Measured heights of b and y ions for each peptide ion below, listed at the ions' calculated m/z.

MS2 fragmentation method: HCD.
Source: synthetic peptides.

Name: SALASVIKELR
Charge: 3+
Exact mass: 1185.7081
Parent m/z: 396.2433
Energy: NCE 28
peak & mass & Relative & Ion \\
1 & 159.08 & 340 & b2 \\
2 & 175.12 & 50 & y1 \\
3 & 272.16 & 110 & b3 \\
4 & 273.17 & 10 & y4++ \\
5 & 288.20 & 210 & y2 \\
6 & 329.72 & 90 & y5++ \\
7 & 379.25 & 100 & y6++ \\
8 & 417.25 & 140 & y3 \\
9 & 422.77 & 470 & y7++ \\
10 & 458.28 & 780 & y8++ \\
11 & 514.83 & 1000 & y9++ \\
12 & 545.34 & 340 & y4 \\
13 & 550.35 & 180 & y10++ \\
14 & 658.42 & 410 & y5 \\
15 & 757.49 & 130 & y6 \\
16 & 844.53 & 330 & y7 \\
17 & 915.56 & 130 & y8 \\

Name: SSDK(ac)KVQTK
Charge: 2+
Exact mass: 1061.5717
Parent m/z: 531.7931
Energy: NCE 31
peak & mass & Relative & Ion \\
1 & 147.11 & 680 & y1 \\
2 & 175.07 & 350 & b2 \\
3 & 248.16 & 680 & y2 \\
4 & 376.22 & 310 & y3 \\
5 & 387.25 & 1000 & y6++ \\
6 & 444.76 & 990 & y7++ \\
7 & 458.74 & 30 & b8++ \\
8 & 460.20 & 360 & b4 \\
9 & 475.29 & 650 & y4 \\
10 & 488.28 & 900 & y8++ \\
11 & 603.38 & 710 & y5 \\
12 & 687.37 & 420 & b6 \\
13 & 773.49 & 380 & y6 \\
14 & 815.43 & 250 & b7 \\
15 & 888.51 & 540 & y7 \\
16 & 916.47 & 140 & b8 \\

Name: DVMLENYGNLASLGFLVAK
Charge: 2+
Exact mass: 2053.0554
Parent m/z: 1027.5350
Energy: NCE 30
peak & mass & Relative & Ion \\
1 & 147.11 & 140 & y1 \\
2 & 215.10 & 810 & b2 \\
3 & 218.15 & 410 & y2 \\
4 & 317.22 & 290 & y3 \\
5 & 346.14 & 1000 & b3 \\
6 & 430.30 & 260 & y4 \\
7 & 459.23 & 260 & b4 \\
8 & 577.37 & 110 & y5 \\
9 & 588.27 & 190 & b5 \\
10 & 634.39 & 560 & y6 \\
11 & 702.31 & 40 & b6 \\
12 & 747.48 & 210 & y7 \\
13 & 834.51 & 550 & y8 \\
14 & 865.38 & 210 & b7 \\
15 & 905.55 & 540 & y9 \\
16 & 1018.63 & 190 & y10 \\
17 & 1132.67 & 130 & y11 \\
18 & 1149.52 & 80 & b10 \\
19 & 1189.69 & 830 & y12 \\
20 & 1352.76 & 250 & y13 \\
21 & 1466.80 & 310 & y14 \\

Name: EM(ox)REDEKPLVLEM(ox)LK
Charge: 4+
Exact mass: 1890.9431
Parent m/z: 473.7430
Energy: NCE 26
peak & mass & Relative & Ion \\
1 & 147.11 & 59 & y1 \\
2 & 260.20 & 71 & y2 \\
3 & 277.09 & 35 & b2 \\
4 & 325.18 & 271 & y5++ \\
5 & 374.72 & 24 & y6++ \\
6 & 382.18 & 12 & b9+++ \\
7 & 407.23 & 188 & y3 \\
8 & 479.79 & 24 & y8++ \\
9 & 516.23 & 24 & b8++ \\
10 & 536.27 & 882 & y4 \\
11 & 539.30 & 35 & y13+++ \\
12 & 572.77 & 224 & b9++ \\
13 & 588.31 & 47 & y14+++ \\
14 & 622.30 & 200 & b10++ \\
15 & 649.36 & 1000 & y5 \\
16 & 665.87 & 12 & y11++ \\
17 & 677.26 & 35 & b5 \\
18 & 678.85 & 24 & b11++ \\
19 & 748.43 & 59 & y6 \\
20 & 806.30 & 59 & b6 \\
21 & 934.39 & 24 & b7 \\
22 & 958.56 & 12 & y8 \\